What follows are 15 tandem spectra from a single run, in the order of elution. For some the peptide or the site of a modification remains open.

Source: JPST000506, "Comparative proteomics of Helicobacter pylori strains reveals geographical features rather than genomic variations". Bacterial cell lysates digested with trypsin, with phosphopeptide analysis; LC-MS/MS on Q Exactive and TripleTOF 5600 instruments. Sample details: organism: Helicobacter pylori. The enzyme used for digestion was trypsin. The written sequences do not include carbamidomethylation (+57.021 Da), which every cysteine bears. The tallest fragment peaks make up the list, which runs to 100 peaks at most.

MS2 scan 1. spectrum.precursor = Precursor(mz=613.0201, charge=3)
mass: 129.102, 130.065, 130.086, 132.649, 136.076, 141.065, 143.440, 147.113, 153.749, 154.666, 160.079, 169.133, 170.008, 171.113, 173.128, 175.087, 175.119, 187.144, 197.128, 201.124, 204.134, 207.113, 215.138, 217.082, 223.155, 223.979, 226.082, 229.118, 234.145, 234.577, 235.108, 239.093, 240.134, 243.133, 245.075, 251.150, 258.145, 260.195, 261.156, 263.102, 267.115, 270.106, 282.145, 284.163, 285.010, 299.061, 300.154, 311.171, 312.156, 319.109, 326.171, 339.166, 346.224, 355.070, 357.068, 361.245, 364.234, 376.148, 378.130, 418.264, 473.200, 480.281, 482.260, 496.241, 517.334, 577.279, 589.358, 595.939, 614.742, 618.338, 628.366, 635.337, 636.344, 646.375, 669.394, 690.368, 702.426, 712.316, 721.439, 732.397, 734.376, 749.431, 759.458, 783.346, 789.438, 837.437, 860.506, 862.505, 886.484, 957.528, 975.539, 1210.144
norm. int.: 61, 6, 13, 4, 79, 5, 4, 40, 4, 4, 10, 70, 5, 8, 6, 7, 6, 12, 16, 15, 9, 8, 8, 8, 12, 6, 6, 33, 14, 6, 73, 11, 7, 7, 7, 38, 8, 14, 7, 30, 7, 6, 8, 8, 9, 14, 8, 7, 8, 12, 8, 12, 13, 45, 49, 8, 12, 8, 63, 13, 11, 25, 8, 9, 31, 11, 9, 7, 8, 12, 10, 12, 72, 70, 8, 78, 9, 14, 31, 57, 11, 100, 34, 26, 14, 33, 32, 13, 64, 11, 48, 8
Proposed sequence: HLIQSGLIDTIEVGTIK, probability 99%
Precursor mass error: +1.5 ppm | Explained intensity: 42% | Stretches of unproven order: H1-L2, Q4-G6
Fragment matches: y1-H2O (129.102) | y1-NH3 (130.086) | y1 (147.113) | y4-NH3 2+ (201.124) | a2 (223.155) | int(SGL-H2O) (240.134) | b2 (251.150) | int(SGL) (258.145) | y2 (260.195) | b3-H2O (346.224) | y3 (361.245) | b3 (364.234) | y4 (418.264) | y5 (517.334) | b6-H2O (618.338) | y6-H2O (628.366) | b6 (636.344) | y6 (646.375) | a7 (721.439) | b7-NH3 (732.397) | b7 (749.431) | y7 (759.458) | b15 2+ (789.438) | y8 (860.506) | b8 (862.505) | y9-H2O (957.528) | y9 (975.539)

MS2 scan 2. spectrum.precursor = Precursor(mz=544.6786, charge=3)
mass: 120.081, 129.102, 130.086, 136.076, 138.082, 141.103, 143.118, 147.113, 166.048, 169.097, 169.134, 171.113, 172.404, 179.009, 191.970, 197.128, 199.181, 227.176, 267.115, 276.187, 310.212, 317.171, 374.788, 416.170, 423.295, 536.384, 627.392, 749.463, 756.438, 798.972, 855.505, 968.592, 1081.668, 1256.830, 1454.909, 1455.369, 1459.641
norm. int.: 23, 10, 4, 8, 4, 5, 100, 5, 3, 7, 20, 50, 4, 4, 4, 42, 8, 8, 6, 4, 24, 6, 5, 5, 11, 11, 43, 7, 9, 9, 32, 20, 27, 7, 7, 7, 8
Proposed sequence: GIAPVILIVEPNLRK, probability 99%
Precursor mass error: +0.3 ppm | Explained intensity: 78% | Stretches of unproven order: G1-I2, A3-I6, P11-R14
Fragment matches: y1-H2O (129.102) | y1-NH3 (130.086) | int(AP-CO) (141.103) | a2 (143.118) | y1 (147.113) | int(AP) (169.097) | int(PV-CO) (169.134) | b2 (171.113) | int(PV) (197.128) | int(IL-CO) (199.181) | int(IL) (227.176) | int(PVI) (310.212) | int(PVIL) (423.295) | int(PVILI) (536.384) | y5 (627.392) | y6 (756.438) | y7 (855.505) | y8 (968.592) | y9 (1081.668)

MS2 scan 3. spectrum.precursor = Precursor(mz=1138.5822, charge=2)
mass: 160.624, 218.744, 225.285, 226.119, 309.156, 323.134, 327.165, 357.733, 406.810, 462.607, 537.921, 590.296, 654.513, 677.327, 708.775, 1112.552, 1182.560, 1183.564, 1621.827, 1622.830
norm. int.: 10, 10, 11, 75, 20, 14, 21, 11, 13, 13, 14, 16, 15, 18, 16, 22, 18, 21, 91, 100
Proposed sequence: LNPQTTPQTIATYGLSWEQK, probability 60%; or another sequence or form, probability 40%
Fragment matches: int(PQT-H2O) (309.156) | int(PQT) (327.165) | y4 (590.296) | y5 (677.327) | y10 (1182.560) | y10 M+1 (1183.564) | y14 (1621.827) | y14 M+1 (1622.830)

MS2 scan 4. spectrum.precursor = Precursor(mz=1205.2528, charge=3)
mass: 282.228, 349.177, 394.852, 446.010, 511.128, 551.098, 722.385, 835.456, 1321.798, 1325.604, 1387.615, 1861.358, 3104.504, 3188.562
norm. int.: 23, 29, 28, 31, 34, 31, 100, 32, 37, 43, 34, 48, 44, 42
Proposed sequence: GVISDHGYGQYFTHSTGHGIGLDIHELPYISSR, probability 60%; or another sequence or form, probability 40%
Fragment matches: y3 (349.177) | y6 (722.385) | y7 (835.456) | b25 2+ (1325.604)

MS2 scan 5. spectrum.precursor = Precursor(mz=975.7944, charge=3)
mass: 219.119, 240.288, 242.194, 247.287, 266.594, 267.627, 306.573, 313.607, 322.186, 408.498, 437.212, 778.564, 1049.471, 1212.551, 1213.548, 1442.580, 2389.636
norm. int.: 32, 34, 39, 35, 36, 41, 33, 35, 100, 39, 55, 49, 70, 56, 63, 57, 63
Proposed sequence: NLKPEIGQNVEFNTEYSSQYFDFR, probability 60%; or another sequence or form, probability 40%
Fragment matches: y3 2+ (219.119) | y2 (322.186) | y3 (437.212) | y8 (1049.471) | y9 (1212.551) | y9 M+1 (1213.548) | y11 (1442.580)

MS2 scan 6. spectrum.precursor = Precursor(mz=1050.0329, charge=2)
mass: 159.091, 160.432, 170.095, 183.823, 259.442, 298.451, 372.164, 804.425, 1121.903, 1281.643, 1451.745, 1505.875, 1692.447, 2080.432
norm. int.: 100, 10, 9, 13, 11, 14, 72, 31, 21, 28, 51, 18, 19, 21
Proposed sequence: NAWYLGISYQVGQASQSVK, probability 60%; or another sequence or form, probability 40%
Fragment matches: immonium W (159.091) | b3 (372.164) | y8 (804.425) | y12 (1281.643) | y14 (1451.745)

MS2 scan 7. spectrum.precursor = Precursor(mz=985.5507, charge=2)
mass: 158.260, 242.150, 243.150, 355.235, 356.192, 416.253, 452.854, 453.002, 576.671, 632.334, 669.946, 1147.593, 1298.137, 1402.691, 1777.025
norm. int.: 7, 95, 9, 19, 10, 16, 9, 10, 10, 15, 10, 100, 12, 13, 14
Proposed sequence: LQILQNIPAYALSEPTAK, probability 90%
Precursor mass error: -0.8 ppm | Explained intensity: 76% | Stretches of unproven order: L1-Q2, L4-I7, P8-L12, S13-E14, P15-K18
Fragment matches: b2 (242.150) | b2 M+1 (243.150) | b3 (355.235) | int(LQN) (356.192) | y4 (416.253) | y6 (632.334) | y11 (1147.593)

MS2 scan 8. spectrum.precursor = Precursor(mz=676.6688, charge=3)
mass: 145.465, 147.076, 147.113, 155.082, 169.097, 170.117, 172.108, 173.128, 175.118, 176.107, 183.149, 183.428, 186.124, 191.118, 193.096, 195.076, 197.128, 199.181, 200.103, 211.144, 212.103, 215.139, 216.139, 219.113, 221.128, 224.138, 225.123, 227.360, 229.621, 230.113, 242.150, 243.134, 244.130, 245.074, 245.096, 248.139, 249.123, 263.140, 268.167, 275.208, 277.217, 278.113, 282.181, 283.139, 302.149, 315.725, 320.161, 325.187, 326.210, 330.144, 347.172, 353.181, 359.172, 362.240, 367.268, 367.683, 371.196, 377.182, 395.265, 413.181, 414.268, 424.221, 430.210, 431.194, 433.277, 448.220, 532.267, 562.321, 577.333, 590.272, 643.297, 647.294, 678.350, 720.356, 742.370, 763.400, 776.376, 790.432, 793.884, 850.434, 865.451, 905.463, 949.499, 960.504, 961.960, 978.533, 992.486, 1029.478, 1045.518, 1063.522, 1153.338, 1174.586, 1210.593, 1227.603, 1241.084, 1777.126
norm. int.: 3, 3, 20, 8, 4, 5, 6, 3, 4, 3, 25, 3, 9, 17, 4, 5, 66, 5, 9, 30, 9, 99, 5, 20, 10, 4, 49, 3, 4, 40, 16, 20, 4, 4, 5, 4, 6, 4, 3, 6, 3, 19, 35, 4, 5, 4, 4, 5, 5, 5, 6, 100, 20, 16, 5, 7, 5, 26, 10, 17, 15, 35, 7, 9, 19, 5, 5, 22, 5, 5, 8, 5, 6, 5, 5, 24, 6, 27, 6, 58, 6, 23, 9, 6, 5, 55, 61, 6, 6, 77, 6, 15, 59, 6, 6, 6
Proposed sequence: ELQAFTQFASDLDEASKK, probability 99%
Precursor mass error: -0.1 ppm | Explained intensity: 59% | Stretches of unproven order: E1-L2, T6-Q7, L12-D13
Fragment matches: y1 (147.113) | int(QA-CO) (172.108) | int(AF-CO) (191.118) | int(QA) (200.103) | int(TQ-H2O) (212.103) | a2 (215.139) | int(SK) (216.139) | int(AF) (219.113) | int(FT-CO) (221.128) | b2-H2O (225.123) | int(TQ) (230.113) | int(LQ) (242.150) | b2 (243.134) | int(DE) (245.074) | int(FT) (249.123) | y2 (275.208) | int(AFT-H2O) (302.149) | int(AFT) (320.161) | int(QAF) (347.172) | b3-H2O (353.181) | int(FTQ-H2O) (359.172) | y3 (362.240) | b3 (371.196) | int(FTQ) (377.182) | b4-H2O (424.221) | y4 (433.277) | int(QAFT) (448.220) | y10 2+ (532.267) | y5 (562.321) | y13 2+ (720.356) | y7 (790.432) | y14 2+ (793.884) | y8 (905.463) | y9 (992.486) | y10-H2O (1045.518) | y10 (1063.522) | y11 (1210.593)

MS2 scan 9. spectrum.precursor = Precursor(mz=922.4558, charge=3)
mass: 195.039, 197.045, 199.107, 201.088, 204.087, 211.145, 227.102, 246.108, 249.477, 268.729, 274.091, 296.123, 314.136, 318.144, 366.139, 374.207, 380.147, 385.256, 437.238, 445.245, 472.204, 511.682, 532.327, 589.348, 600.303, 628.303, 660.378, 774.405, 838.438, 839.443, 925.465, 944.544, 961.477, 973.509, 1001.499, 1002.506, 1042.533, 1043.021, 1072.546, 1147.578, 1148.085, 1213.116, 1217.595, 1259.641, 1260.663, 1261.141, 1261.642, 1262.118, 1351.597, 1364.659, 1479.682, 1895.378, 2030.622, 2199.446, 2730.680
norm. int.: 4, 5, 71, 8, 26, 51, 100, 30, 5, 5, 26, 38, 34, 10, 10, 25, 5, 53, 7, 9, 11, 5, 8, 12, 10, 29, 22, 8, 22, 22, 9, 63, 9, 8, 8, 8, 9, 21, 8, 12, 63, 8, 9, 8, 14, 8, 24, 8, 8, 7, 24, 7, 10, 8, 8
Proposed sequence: RSASPEPIYATIDFDEANQAGFPLR, probability 99%
Precursor mass error: -0.0 ppm | Explained intensity: 40% | Stretches of unproven order: R1-S2, A3-E6, P7-I8, T11-I12, D15-E16, A17-Q19, P23-R25
Fragment matches: int(SAS) (246.108) | int(SPE-H2O) (296.123) | int(SPE) (314.136) | int(PIY) (374.207) | y3 (385.256) | int(PEPI) (437.238) | int(PIYA) (445.245) | y4 (532.327) | y5 (589.348) | y11-H2O 2+ (600.303) | b6 (628.303) | y6 (660.378) | b8 (838.438) | b8 M+1 (839.443) | y9 (973.509) | b9 (1001.499) | b9 M+1 (1002.506) | b10 (1072.546) | y11 (1217.595) | y23 2+ (1261.642) | y12 (1364.659) | y13 (1479.682)

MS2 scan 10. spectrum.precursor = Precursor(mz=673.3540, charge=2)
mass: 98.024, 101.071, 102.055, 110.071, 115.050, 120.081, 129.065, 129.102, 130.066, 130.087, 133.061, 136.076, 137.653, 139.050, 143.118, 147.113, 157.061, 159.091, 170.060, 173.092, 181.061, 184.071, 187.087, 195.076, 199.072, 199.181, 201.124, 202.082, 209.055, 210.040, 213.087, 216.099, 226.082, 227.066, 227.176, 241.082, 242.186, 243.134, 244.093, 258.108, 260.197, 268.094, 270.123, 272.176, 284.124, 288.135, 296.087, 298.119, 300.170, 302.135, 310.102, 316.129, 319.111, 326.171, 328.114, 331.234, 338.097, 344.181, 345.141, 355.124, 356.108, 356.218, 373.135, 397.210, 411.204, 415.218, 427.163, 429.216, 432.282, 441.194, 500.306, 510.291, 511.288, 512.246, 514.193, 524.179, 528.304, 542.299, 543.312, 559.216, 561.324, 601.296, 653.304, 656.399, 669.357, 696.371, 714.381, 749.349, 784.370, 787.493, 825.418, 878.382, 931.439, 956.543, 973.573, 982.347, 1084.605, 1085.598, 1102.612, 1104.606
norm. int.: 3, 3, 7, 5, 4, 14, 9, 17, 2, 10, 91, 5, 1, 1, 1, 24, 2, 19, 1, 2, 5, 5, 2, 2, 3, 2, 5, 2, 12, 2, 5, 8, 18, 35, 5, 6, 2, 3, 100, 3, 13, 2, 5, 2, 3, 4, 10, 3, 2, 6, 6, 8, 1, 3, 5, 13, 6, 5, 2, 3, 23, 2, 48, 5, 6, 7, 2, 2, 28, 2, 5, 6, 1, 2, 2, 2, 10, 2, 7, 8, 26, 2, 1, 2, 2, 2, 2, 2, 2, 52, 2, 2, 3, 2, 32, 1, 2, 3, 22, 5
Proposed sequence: DQEWLLETALK, probability 99%
Precursor mass error: +0.7 ppm | Explained intensity: 68% | Stretches of unproven order: D1-Q2
Fragment matches: immonium Q (101.071) | immonium E (102.055) | y1-H2O (129.102) | y1-NH3 (130.087) | y1 (147.113) | immonium W (159.091) | int(TA) (173.092) | int(LL-CO) (199.181) | a2 (216.099) | b2-H2O (226.082) | b2-NH3 (227.066) | int(LL) (227.176) | y2-H2O (242.186) | int(LE) (243.134) | b2 (244.093) | int(QE) (258.108) | y2 (260.197) | int(WL-CO) (272.176) | int(ETA-H2O) (284.124) | int(EW-CO) (288.135) | int(EW-H2O) (298.119) | int(WL) (300.170) | int(ETA) (302.135) | int(EW) (316.129) | int(LET-H2O) (326.171) | y3 (331.234) | int(LET) (344.181) | a3 (345.141) | b3-H2O (355.124) | b3-NH3 (356.108) | int(LLE) (356.218) | b3 (373.135) | int(EWL-H2O) (411.204) | int(LETA) (415.218) | int(EWL) (429.216) | y4 (432.282) | int(EWLL) (542.299) | y5-H2O (543.312) | b4 (559.216) | y5 (561.324) | y6-H2O (656.399) | y7 (787.493) | y8-NH3 (956.543) | y8 (973.573) | y9-H2O (1084.605) | y9-H2O M+1 (1085.598) | y9 (1102.612)

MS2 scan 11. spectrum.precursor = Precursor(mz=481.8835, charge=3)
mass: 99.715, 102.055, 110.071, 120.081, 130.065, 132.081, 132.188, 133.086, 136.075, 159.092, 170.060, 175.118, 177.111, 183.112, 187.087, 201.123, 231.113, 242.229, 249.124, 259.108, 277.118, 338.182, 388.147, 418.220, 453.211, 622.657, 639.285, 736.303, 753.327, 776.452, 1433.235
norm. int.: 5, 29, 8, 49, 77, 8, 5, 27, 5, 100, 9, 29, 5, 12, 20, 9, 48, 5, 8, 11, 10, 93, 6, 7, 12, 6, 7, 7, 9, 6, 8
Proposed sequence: EFEVWNWDYR, probability 99%
Precursor mass error: +2.2 ppm | Explained intensity: 59% | Stretches of unproven order: E1-F2, E3-W5
Fragment matches: a1 (102.055) | immonium F (120.081) | immonium Y (136.075) | immonium W (159.092) | y1 (175.118) | a2 (249.124) | b2-H2O (259.108) | b2 (277.118) | y2 (338.182) | b3-H2O (388.147) | y3 (453.211) | y4 (639.285) | y5-NH3 (736.303) | y5 (753.327)

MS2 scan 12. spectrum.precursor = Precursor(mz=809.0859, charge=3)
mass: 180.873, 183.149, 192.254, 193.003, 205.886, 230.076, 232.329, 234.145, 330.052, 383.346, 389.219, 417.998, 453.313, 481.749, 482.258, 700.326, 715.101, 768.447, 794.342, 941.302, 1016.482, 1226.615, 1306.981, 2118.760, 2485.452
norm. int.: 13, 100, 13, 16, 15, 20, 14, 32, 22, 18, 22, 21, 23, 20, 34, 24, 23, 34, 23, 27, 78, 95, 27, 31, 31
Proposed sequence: QIFIGGVAIGGDAPISTQSMTFSK, probability 90%
Precursor mass error: -0.0 ppm | Explained intensity: 44% | Stretches of unproven order: Q1-F3, I4-A13, P14-I15, S16-Q18, S19-M20, T21-F22, S23-K24
Fragment matches: int(GGD) (230.076) | y2 (234.145) | b3 (389.219) | y4 (482.258) | y6 (700.326) | b8-H2O (768.447) | y9 (1016.482) | y11 (1226.615)

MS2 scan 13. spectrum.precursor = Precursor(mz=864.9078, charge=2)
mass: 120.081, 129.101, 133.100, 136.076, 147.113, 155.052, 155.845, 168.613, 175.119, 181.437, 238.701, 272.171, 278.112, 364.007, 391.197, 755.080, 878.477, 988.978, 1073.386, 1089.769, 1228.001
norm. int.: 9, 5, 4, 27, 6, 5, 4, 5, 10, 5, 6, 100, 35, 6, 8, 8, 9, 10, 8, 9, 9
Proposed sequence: YNIMGMFEDLKDPR, probability 90%
Precursor mass error: -0.0 ppm | Explained intensity: 66% | Stretches of unproven order: Y1-N2, M4-D12
Fragment matches: immonium F (120.081) | immonium Y (136.076) | y1 (175.119) | y2 (272.171) | b2 (278.112) | b3 (391.197)

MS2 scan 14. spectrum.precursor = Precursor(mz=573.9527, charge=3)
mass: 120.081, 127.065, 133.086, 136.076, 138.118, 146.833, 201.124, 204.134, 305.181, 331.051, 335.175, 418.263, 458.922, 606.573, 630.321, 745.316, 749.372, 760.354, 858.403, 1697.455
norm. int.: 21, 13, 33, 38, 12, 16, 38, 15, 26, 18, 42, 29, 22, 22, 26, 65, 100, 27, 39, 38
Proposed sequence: DPQGFEALIDSEIGTK, probability 90%
Precursor mass error: -0.0 ppm | Explained intensity: 49% | Stretches of unproven order: D1-A7, D10-E12, G14-K16
Fragment matches: immonium F (120.081) | y4-NH3 2+ (201.124) | y3 (305.181) | y4 (418.263) | b7 (745.316) | y7 (749.372) | b8 (858.403)

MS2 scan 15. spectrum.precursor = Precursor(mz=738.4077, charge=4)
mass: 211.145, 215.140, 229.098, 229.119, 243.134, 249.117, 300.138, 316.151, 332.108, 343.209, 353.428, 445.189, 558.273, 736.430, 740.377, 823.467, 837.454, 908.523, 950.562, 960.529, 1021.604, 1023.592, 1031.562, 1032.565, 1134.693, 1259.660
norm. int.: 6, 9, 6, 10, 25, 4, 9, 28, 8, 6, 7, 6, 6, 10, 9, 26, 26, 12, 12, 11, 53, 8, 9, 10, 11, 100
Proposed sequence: ALEEVRPILIESDLLPMAHSSILFTR, probability 90%
Precursor mass error: +0.7 ppm | Explained intensity: 82% | Stretches of unproven order: A1-I8, E11-L15, P16-M17, S21-R26
Fragment matches: int(PI) (211.145) | int(LE-CO) (215.140) | int(PM) (229.098) | int(EV) (229.119) | int(LE) (243.134) | int(PMA) (300.138) | int(SDL) (316.151) | int(ESD) (332.108) | int(IESD) (445.189) | y6 (736.430) | y7 (823.467) | b8 (908.523) | y8 (960.529) | b9 (1021.604) | y9 (1031.562) | y9 M+1 (1032.565) | b10 (1134.693) | y11 (1259.660)